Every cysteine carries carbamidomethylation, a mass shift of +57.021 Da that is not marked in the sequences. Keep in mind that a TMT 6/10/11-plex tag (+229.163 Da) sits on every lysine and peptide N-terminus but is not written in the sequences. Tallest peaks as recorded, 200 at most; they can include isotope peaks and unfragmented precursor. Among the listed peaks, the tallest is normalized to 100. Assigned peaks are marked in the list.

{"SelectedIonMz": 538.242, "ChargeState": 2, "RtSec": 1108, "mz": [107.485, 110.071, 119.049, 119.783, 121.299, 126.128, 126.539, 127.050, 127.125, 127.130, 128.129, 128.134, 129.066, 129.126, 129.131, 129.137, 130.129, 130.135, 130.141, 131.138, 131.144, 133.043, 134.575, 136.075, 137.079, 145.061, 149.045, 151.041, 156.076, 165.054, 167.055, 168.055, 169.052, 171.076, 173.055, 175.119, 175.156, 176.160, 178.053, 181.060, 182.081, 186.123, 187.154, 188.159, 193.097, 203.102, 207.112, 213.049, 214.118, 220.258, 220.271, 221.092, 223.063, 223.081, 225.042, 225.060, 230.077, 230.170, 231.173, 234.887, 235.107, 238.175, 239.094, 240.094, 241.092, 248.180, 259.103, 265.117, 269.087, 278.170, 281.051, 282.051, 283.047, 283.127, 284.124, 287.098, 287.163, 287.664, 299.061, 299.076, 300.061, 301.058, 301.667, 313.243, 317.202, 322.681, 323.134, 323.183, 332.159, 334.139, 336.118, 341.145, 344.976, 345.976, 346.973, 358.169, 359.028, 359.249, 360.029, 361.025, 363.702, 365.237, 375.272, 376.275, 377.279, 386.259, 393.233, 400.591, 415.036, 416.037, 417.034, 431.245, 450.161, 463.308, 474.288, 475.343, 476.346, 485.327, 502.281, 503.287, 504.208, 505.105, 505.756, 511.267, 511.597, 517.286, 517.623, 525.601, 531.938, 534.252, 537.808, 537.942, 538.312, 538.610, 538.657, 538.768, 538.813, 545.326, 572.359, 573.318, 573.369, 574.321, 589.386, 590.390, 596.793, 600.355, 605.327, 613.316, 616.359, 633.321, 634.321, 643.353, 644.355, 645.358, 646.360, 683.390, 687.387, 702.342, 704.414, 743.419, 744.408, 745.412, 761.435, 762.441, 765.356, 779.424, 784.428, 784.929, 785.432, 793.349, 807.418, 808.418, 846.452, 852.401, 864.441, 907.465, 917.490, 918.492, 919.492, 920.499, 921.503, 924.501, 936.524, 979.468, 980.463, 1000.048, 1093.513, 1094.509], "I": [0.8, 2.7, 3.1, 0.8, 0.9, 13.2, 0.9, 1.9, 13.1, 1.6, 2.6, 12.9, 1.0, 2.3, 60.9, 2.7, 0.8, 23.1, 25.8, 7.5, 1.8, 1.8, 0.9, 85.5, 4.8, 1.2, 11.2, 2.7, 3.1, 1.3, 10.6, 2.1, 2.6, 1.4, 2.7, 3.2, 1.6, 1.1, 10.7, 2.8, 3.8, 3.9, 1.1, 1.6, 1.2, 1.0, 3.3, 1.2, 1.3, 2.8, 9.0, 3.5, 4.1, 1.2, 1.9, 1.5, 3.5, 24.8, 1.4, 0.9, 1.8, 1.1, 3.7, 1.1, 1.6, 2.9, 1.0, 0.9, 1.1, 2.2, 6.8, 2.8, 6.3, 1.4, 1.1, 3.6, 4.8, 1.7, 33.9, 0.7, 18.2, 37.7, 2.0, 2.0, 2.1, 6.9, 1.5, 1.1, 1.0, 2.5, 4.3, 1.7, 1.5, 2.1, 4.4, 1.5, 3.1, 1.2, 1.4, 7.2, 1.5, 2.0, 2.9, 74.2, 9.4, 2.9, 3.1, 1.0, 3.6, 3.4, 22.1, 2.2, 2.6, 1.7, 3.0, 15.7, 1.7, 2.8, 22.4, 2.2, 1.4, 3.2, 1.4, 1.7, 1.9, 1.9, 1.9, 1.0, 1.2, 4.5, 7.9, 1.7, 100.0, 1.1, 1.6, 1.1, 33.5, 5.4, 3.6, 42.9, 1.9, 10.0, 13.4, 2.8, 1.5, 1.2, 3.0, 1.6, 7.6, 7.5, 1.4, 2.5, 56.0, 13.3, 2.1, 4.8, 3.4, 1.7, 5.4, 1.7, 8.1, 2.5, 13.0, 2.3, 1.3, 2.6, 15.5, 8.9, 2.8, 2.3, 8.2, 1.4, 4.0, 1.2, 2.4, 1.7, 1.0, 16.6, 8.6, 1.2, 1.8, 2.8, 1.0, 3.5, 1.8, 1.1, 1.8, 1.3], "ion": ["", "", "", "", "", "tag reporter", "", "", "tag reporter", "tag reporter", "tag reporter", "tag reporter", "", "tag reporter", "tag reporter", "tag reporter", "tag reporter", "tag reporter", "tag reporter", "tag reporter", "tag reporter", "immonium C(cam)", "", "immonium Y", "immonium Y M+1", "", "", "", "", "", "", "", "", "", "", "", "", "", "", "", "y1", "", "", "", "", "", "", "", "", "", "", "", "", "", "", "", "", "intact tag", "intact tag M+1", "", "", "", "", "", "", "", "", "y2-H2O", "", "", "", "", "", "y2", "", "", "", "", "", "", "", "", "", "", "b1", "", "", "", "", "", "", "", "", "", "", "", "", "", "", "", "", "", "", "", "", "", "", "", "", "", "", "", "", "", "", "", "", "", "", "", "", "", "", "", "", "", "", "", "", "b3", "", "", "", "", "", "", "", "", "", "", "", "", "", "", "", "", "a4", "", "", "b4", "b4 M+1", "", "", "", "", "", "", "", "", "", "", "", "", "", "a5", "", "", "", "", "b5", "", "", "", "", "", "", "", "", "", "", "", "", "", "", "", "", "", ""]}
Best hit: SCGVCTY, 30%; or something else, 70%
Neutral mass: 1074.469 Da

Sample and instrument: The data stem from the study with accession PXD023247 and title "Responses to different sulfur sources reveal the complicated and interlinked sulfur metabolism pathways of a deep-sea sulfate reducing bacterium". This one is from Oceanidesulfovibrio marinus. Recorded for this sample: run type: fraction series; strain: CS1; material: cells. Cleaved with trypsin. Peptides were fragmented with HCD and the spectra were recorded on Q Exactive Plus.